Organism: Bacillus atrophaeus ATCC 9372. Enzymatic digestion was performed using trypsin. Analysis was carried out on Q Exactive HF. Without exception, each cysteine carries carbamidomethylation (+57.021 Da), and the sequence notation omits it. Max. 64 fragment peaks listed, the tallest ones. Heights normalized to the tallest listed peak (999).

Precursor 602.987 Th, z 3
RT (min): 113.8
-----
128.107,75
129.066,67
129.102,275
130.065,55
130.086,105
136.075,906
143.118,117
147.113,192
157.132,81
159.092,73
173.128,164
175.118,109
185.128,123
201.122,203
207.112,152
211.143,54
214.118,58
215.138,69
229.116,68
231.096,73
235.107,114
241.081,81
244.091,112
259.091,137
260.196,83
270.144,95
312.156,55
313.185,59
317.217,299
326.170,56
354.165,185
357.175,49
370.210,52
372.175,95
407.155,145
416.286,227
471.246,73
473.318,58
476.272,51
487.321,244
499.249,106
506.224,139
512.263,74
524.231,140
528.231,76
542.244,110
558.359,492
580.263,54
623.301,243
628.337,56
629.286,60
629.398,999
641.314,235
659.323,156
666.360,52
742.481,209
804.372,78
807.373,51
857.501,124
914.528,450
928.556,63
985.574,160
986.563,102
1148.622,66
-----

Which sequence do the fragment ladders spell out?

At charge 3+, a precursor m/z of 602.987 gives a neutral mass of 1805.939 Da.

The y series goes from the C-terminus, and its starting value is water plus a proton (19.018):
y1 147.113: +128.095 = K
y2 260.196: +113.083 = L/I
y3 317.217: +57.021 = G
y4 416.286: +99.069 = V
y5 487.321: +71.035 = A
y6 558.359: +71.038 = A
y7 629.398: +71.039 = A
y8 742.481: +113.083 = L/I
y9 857.501: +115.020 = D
y10 914.528: +57.027 = G
y11 985.574: +71.046 = A
y12 1148.622: +163.048 = Y
Gap between the last y ion and the whole peptide (MH+): 658.32 = residues left unassigned

b ladder, read from the N-terminal end, beginning with a proton (1.007):
b2 259.091: +258.084 = a mass that would fit E + E
b3 372.175: +113.084 = L/I
b 659.323: +287.148 = a gap that could be M + R

So far the sequence reads [gap 258.084]L[gap 287.148]YAGDLAAAVGLK, with masses in place of the unread parts. L = Leu or Ile.

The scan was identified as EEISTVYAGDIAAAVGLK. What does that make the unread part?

EE weighs 258.085, for the gap of 258.084.
STV weighs 287.148, for the gap of 287.148.
Peptide mass: 1805.941 Da (calculated).

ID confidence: 99%
Fragment assignments: y1 (147.113), y2 (260.196), y3 (317.217), y4 (416.286), y5 (487.321), y6 (558.359), y7 (629.398), y8 (742.481), y9 (857.501), y10 (914.528), y11 (985.574), y12 (1148.622), b2 (259.091), b3 (372.175), b6 (659.323), y1-H2O (129.102), y1-NH3 (130.086), y14-NH3 2+ (666.360), b2-H2O (241.081), b3-H2O (354.165), b5-H2O (542.244), b6-H2O (641.314), b7-H2O (804.372), a2 (231.096), internal AG (129.066), internal IA-CO (157.132), internal IS-CO (173.128), internal IA (185.128), internal IS (201.122), internal YA-CO (207.112), internal AAA (214.118), internal DI (229.116), internal YA (235.107), internal AGD (244.091), internal AAAV (313.185), internal AGDI (357.175), internal YAGD (407.155), immonium Y (136.075)